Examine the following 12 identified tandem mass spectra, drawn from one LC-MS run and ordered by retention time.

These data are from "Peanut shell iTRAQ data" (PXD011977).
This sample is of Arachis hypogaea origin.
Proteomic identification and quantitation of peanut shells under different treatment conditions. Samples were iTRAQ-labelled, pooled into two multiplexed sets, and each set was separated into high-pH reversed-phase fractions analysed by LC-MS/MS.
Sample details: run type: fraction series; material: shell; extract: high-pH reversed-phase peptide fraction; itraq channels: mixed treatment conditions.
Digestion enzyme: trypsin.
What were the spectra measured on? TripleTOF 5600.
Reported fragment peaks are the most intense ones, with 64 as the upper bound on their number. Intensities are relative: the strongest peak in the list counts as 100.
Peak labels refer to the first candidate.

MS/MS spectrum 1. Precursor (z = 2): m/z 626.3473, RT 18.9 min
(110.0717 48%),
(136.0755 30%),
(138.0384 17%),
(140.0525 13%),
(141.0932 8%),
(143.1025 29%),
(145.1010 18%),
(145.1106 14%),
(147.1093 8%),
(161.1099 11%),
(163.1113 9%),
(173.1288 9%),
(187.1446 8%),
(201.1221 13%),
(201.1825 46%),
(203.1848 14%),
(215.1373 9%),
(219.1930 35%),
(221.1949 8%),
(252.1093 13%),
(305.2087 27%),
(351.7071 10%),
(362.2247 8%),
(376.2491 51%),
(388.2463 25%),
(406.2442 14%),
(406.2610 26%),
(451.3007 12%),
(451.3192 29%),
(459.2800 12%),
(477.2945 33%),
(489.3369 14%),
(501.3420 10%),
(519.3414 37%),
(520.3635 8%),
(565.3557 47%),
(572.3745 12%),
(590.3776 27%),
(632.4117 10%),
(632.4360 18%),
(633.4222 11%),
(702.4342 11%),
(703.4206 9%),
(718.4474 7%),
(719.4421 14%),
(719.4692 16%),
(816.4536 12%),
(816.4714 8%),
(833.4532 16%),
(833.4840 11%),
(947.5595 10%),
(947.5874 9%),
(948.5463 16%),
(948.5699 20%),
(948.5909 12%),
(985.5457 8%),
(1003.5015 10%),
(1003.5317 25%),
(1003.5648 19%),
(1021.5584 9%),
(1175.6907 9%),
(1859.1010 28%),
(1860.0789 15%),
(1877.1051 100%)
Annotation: [(376.2491, "b1"), (477.2945, "b2"), (590.3776, "b3"), (718.4474, "b4"), (833.4532, "b5"), (1021.5584, "b7"), (459.2800, "b2-H2O"), (572.3745, "b3-H2O"), (816.4536, "b5-NH3"), (1003.5317, "b7-H2O"), (305.2087, "cleaved tag")]
What it could be:
1) (+304.21)-ATIQDSTVI [99%]

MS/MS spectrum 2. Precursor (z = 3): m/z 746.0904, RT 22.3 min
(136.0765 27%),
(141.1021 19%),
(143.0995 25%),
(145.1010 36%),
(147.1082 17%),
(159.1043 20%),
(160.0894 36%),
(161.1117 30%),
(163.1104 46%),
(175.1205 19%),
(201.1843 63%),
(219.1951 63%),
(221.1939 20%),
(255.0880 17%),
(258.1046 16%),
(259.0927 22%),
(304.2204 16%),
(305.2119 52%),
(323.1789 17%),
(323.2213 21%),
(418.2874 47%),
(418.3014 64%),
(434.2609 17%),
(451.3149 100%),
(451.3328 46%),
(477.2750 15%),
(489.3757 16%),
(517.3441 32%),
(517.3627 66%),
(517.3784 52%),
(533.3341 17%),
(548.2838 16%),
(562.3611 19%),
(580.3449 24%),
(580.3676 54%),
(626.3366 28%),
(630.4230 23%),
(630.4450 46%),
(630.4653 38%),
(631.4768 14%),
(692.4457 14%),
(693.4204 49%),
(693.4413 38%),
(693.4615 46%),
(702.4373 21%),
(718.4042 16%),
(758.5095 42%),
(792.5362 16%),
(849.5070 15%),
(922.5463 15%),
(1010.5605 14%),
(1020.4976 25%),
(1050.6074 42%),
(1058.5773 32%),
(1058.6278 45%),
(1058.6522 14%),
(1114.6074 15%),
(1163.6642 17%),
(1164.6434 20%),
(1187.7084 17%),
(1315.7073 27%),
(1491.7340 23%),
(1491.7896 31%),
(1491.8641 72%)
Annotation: [(451.3149, "y1"), (580.3676, "y2"), (693.4413, "y3"), (1050.6074, "y6"), (418.3014, "b1"), (517.3627, "b2"), (630.4450, "b3"), (758.5095, "b4"), (1058.6278, "b7"), (1315.7073, "b9"), (562.3611, "y2-H2O"), (489.3757, "a2"), (305.2119, "cleaved tag")]
What it could be:
1) (+304.21)-LVIQNDAQEEVIEK(+304.21) [99%]

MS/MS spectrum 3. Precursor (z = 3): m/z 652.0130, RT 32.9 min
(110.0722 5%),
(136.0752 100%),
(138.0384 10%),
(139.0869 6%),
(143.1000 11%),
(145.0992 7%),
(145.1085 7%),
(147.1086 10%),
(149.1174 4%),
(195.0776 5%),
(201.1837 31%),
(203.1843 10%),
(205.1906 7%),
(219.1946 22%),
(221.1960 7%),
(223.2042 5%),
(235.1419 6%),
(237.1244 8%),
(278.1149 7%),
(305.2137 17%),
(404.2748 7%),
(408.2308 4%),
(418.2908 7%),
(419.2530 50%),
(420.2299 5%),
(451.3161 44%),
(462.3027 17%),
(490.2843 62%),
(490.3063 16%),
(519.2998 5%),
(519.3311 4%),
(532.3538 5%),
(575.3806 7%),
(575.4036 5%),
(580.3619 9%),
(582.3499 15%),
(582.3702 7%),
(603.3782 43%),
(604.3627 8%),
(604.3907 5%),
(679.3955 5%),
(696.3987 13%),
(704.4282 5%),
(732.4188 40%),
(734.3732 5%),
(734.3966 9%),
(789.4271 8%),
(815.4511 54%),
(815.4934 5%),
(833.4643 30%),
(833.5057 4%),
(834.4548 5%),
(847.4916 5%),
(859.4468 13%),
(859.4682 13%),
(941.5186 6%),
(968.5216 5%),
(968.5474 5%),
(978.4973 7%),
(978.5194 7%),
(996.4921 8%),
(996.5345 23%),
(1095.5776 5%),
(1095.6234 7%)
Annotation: [(451.3161, "y1"), (582.3499, "y2"), (696.3987, "y3"), (859.4682, "y4"), (419.2530, "b1"), (490.2843, "b2"), (603.3782, "b3"), (732.4188, "b4"), (833.4643, "b5"), (996.5345, "b6"), (1095.5776, "b7"), (941.5186, "y5-NH3"), (815.4511, "b5-H2O"), (978.5194, "b6-H2O"), (462.3027, "a2"), (575.3806, "a3"), (278.1149, "internal YN"), (136.0752, "Y immonium"), (305.2137, "cleaved tag")]
What it could be:
1) (+304.21)-NALETYVYNMK(+304.21) [99%]

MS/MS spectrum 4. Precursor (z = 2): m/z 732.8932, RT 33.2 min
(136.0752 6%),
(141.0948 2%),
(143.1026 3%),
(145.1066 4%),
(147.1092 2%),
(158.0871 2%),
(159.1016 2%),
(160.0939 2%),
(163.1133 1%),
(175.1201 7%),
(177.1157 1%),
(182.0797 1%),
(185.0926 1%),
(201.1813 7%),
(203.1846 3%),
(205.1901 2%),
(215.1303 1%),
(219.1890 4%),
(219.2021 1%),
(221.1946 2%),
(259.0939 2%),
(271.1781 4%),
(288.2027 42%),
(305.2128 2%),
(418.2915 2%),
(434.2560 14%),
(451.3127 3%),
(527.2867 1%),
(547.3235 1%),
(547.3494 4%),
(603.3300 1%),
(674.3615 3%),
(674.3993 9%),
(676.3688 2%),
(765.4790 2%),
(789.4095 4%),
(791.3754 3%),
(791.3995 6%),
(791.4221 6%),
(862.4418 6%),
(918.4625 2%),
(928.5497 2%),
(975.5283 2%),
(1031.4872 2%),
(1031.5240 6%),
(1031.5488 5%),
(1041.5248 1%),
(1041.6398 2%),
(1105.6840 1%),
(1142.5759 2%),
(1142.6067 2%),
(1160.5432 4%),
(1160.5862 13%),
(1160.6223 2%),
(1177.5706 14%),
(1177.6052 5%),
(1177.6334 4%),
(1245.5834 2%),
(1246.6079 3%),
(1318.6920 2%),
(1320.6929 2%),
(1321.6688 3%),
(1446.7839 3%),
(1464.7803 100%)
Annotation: [(175.1201, "y1"), (288.2027, "y2"), (789.4095, "y7"), (918.4625, "y8"), (1031.5488, "y9"), (434.2560, "b1"), (547.3494, "b2"), (676.3688, "b3"), (791.3995, "b4"), (862.4418, "b5"), (975.5283, "b6"), (1177.6052, "b8"), (271.1781, "y2-NH3"), (1464.7803, "precursor"), (305.2128, "cleaved tag")]
What it could be:
1) (+304.21)-EIEDAISDLR [99%]

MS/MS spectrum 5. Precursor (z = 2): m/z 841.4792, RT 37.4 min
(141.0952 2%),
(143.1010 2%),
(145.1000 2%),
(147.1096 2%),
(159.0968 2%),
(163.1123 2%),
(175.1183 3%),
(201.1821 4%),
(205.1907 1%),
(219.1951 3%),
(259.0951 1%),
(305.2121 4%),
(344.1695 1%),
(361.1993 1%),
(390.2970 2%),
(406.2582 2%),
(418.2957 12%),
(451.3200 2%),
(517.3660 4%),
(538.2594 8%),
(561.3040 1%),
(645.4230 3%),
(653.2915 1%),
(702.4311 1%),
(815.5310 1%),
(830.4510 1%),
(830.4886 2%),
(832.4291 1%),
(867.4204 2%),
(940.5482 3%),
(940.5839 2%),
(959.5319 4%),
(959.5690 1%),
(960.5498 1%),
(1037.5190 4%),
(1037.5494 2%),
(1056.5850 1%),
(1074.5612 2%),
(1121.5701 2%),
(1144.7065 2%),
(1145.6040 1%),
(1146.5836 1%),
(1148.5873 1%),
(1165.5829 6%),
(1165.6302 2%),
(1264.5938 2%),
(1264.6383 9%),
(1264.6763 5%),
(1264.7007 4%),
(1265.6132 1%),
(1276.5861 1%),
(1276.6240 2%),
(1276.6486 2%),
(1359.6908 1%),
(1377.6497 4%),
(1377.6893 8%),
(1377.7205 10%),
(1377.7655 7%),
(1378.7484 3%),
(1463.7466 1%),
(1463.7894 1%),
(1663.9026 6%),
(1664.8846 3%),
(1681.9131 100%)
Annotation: [(175.1183, "y1"), (538.2594, "y4"), (653.2915, "y5"), (867.4204, "y7"), (1037.5190, "y9"), (1165.5829, "y10"), (1264.6383, "y11"), (418.2957, "b1"), (517.3660, "b2"), (645.4230, "b3"), (815.5310, "b5"), (1144.7065, "b8"), (390.2970, "a1"), (305.2121, "cleaved tag")]
What it could be:
1) (+304.21)-IVQGLTIDEFSR [99%]

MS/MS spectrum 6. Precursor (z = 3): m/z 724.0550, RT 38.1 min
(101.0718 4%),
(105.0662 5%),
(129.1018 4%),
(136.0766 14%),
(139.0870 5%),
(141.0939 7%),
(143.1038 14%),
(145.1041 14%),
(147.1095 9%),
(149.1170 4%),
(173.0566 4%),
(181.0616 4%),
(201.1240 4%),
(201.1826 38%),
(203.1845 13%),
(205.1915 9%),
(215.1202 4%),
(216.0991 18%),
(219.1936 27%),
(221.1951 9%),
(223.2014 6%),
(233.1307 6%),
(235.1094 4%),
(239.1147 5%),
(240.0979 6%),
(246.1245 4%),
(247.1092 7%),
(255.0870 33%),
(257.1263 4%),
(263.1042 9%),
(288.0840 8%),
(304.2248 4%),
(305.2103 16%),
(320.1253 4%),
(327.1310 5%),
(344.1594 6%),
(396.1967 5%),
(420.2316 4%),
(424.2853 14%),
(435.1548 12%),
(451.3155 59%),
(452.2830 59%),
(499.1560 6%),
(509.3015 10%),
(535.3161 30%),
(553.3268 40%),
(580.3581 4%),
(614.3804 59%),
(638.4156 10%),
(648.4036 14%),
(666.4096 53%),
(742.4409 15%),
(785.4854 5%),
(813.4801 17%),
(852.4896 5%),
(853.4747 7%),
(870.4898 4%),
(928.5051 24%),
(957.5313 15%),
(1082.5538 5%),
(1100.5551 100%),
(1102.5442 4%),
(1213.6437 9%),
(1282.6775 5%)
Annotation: [(451.3155, "y1"), (614.3804, "y2"), (742.4409, "y3"), (870.4898, "y4"), (957.5313, "y5"), (452.2830, "b1"), (553.3268, "b2"), (666.4096, "b3"), (813.4801, "b4"), (928.5051, "b5"), (1100.5551, "b7"), (1213.6437, "b8"), (852.4896, "y4-H2O"), (853.4747, "y4-NH3"), (535.3161, "b2-H2O"), (648.4036, "b3-H2O"), (1082.5538, "b7-H2O"), (1282.6775, "b9-H2O"), (424.2853, "a1"), (638.4156, "a3"), (785.4854, "a4"), (173.0566, "internal DG"), (201.1240, "internal IS"), (216.0991, "internal SQ"), (235.1094, "internal FD-CO"), (257.1263, "internal QQ"), (263.1042, "internal FD"), (288.0840, "internal DGD"), (320.1253, "internal FDG"), (101.0718, "Q immonium"), (136.0766, "Y immonium"), (305.2103, "cleaved tag")]
What it could be:
1) (+304.21)-FTLFDGDISQQYK(+304.21) [99%]

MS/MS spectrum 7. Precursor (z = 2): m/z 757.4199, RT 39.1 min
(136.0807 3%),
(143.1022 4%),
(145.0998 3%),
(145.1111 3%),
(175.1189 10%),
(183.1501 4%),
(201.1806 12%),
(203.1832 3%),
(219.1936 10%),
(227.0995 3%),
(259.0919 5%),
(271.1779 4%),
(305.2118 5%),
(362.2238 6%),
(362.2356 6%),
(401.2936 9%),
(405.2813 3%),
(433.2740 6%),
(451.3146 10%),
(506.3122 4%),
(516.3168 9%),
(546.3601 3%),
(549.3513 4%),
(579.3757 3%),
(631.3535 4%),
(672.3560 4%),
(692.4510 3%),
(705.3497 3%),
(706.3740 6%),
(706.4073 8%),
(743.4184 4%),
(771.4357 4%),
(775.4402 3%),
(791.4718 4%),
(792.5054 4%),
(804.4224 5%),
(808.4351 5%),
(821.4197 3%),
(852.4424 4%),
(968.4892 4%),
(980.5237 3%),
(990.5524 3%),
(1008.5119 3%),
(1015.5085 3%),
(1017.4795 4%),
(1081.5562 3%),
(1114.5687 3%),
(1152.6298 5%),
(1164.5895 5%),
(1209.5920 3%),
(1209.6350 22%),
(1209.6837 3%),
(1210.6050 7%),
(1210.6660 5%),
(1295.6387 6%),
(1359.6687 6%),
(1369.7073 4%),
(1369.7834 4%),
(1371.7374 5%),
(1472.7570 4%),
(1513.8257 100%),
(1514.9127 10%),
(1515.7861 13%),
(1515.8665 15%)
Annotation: [(175.1189, "y1"), (506.3122, "y4"), (821.4197, "y7"), (968.4892, "y8"), (1081.5562, "y9"), (362.2356, "b1"), (433.2740, "b2"), (546.3601, "b3"), (271.1779, "y2-NH3"), (405.2813, "a2"), (305.2118, "cleaved tag")]
What it could be:
1) (+304.21)-GALFDAEFALR [90%]

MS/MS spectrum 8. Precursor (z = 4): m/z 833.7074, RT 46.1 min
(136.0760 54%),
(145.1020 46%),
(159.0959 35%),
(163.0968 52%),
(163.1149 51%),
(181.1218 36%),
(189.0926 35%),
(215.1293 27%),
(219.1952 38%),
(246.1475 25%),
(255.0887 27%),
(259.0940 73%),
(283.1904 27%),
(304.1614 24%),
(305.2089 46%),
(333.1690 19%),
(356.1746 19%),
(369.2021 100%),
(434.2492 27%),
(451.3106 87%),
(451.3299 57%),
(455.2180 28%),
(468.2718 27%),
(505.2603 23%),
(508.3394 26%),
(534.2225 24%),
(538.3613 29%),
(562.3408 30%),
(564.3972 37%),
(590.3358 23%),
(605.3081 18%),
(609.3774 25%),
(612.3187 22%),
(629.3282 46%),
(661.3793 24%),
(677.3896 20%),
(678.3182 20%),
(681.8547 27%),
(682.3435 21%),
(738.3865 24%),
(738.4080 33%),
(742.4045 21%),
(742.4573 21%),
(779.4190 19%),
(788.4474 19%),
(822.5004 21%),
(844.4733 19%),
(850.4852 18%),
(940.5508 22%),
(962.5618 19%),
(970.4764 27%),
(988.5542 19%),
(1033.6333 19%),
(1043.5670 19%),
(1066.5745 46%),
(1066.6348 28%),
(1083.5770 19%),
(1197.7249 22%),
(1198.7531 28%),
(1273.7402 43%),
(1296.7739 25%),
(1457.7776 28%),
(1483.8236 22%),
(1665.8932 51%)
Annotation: [(451.3106, "y1"), (564.3972, "y2"), (822.5004, "y4"), (590.3358, "b3"), (661.3793, "b4"), (681.8547, "b10++"), (738.4080, "b11++"), (844.4733, "b13++"), (1457.7776, "b11-H2O"), (779.4190, "b12-NH3++"), (562.3408, "a3"), (305.2089, "cleaved tag")]
What it could be:
1) (+304.21)-DLGAHAHIENIVIESFQSPFEEIK(+304.21) [90%]

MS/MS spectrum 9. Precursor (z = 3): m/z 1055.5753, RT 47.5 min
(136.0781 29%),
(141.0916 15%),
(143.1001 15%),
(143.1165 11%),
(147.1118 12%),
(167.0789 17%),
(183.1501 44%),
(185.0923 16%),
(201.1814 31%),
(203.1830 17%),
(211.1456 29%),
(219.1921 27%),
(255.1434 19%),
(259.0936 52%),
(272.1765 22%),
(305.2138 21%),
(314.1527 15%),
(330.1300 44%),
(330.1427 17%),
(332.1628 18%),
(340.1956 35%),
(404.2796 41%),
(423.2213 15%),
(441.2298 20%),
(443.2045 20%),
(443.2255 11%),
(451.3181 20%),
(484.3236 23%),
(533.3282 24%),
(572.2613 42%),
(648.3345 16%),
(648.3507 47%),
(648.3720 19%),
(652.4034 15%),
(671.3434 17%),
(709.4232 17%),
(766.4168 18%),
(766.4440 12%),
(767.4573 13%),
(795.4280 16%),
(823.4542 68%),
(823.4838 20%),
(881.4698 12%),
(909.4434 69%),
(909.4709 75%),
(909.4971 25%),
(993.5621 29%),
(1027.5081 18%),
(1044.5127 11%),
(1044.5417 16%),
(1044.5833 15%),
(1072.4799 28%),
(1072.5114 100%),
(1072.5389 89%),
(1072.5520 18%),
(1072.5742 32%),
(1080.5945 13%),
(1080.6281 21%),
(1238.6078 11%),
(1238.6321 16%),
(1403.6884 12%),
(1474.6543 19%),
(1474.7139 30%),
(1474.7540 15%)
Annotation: [(451.3181, "y1"), (652.4034, "y3"), (709.4232, "y4"), (766.4440, "y5"), (823.4542, "y6"), (993.5621, "y8"), (1080.5945, "y9"), (881.4698, "y16++"), (404.2796, "b1"), (533.3282, "b2"), (648.3507, "b3"), (795.4280, "b4"), (909.4709, "b5"), (1072.5389, "b6"), (1403.6884, "b9"), (1474.7139, "b10"), (1238.6078, "b8-H2O"), (314.1527, "internal PSF-H2O"), (332.1628, "internal PSF"), (136.0781, "Y immonium"), (305.2138, "cleaved tag")]
What it could be:
1) (+304.21)-VEDFNYPSFAVPLETASGIGGGSNK(+304.21) [99%]

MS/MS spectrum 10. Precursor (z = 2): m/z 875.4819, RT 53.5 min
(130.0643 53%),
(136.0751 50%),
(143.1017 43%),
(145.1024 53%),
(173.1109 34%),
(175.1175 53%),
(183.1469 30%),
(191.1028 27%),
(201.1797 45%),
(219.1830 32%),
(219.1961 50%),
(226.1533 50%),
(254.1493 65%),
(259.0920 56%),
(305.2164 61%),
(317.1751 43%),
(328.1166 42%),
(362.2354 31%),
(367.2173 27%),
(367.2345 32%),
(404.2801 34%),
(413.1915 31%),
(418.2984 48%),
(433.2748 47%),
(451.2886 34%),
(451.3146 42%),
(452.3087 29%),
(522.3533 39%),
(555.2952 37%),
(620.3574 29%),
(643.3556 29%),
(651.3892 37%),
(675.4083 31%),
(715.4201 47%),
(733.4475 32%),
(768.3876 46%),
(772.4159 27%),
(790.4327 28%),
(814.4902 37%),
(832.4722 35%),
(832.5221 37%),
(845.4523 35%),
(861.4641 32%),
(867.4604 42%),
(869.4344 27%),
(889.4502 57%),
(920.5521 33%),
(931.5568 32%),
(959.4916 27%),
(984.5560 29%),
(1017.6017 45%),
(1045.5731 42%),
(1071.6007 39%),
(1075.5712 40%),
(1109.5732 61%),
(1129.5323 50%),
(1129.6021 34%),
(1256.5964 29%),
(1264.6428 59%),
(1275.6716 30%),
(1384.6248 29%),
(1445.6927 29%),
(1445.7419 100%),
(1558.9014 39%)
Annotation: [(175.1175, "y1"), (889.4502, "y7"), (362.2354, "b1"), (433.2748, "b2"), (675.4083, "b4"), (861.4641, "b5")]
What it could be:
1) (+304.21)-GALEWVFPNWAR [90%]

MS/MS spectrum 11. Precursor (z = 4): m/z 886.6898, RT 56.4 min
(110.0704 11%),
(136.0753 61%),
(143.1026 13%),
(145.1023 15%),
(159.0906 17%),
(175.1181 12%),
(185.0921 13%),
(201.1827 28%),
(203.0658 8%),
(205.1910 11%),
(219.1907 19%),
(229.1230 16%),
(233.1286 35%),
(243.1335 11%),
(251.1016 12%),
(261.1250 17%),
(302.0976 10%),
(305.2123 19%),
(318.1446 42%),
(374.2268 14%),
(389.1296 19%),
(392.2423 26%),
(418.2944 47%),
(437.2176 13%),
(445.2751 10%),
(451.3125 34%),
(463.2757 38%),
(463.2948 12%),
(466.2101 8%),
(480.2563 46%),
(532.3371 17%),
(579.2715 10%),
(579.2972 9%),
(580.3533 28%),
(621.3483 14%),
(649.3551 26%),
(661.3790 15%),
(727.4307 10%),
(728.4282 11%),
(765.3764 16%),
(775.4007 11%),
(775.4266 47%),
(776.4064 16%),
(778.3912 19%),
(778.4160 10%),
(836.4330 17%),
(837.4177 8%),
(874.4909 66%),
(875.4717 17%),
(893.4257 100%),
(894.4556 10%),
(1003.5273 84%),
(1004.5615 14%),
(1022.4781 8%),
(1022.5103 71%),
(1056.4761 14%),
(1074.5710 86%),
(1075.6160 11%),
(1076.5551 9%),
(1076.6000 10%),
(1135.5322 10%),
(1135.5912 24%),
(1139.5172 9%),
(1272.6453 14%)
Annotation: [(175.1181, "y1"), (480.2563, "y4"), (765.3764, "y7"), (836.4330, "y8"), (1022.5103, "y9"), (1135.5912, "y10"), (1272.6453, "y11"), (392.2423, "b1"), (463.2757, "b2"), (649.3551, "b3"), (778.4160, "b4"), (893.4257, "b5"), (1056.4761, "b6"), (445.2751, "b2-H2O"), (1139.5172, "b7-H2O"), (302.0976, "internal DAD"), (389.1296, "internal SDAD"), (110.0704, "H immonium"), (136.0753, "Y immonium"), (159.0906, "W immonium"), (305.2123, "cleaved tag")]
What it could be:
1) (+304.21)-SAWEDYTTASDADLIAEQHIWAAVDAYAR [90%]
Likely co-fragmented peptide: (+304.21)-INENVEAPYGFLEFFEK(+304.21) (3+), giving y1 451.3125, b2 532.3371, b3 661.3790, y3 727.4307, b4 775.4266, b5 874.4909, b6 1003.5273, b7 1074.5710

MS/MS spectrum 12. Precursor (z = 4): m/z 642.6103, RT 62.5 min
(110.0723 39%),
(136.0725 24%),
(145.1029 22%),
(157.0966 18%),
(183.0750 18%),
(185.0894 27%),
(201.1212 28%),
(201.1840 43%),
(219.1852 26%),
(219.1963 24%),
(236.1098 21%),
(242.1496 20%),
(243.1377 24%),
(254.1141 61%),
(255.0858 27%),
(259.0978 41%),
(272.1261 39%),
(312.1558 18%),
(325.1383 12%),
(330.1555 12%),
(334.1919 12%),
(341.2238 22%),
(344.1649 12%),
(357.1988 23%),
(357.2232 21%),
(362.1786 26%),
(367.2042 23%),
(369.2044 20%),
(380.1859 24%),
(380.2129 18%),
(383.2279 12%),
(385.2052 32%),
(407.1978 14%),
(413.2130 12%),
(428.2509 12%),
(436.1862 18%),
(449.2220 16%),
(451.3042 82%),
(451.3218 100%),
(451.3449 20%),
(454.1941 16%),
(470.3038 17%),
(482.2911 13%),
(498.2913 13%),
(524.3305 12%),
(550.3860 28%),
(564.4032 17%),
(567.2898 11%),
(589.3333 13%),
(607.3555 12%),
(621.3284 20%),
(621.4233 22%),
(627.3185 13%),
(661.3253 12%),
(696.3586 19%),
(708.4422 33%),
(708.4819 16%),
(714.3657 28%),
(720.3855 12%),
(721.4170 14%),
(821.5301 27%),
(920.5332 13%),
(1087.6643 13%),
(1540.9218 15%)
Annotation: [(451.3218, "y1"), (550.3860, "y2"), (621.4233, "y3"), (708.4422, "y4"), (821.5301, "y5"), (1540.9218, "y11"), (183.0750, "b2-H2O"), (454.1941, "b5-H2O"), (385.2052, "internal PSSL"), (498.2913, "internal PSSLI"), (110.0723, "H immonium")]
What it could be:
1) (+42.01)-SAPSSLIESLVLQLHEISAVK(+304.21) [90%]